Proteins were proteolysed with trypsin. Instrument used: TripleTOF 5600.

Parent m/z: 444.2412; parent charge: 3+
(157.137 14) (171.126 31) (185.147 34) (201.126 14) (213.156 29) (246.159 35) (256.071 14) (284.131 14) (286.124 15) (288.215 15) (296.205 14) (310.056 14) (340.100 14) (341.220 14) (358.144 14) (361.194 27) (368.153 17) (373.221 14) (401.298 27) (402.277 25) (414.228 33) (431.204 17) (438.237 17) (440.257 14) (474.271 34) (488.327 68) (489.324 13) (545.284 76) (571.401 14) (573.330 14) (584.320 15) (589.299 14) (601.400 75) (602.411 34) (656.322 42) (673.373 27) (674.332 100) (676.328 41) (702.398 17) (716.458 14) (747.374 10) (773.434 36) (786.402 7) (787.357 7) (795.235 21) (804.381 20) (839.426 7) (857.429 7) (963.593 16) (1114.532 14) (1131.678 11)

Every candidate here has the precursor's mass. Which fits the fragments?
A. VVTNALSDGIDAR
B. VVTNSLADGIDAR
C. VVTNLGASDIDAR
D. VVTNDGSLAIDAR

VVTNLGASDIDAR, listed as C.

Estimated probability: 0.99
Labelled peaks:
- y2, 246.159
- b4, 414.228
- parent-H2O(3+), 438.237
- y4, 474.271
- y5, 589.299
- y6, 676.328
- y7, 747.374
- y8-NH3, 787.357
- y8, 804.381
- b9-H2O, 839.426
- b9, 857.429
- y11-H2O, 1114.532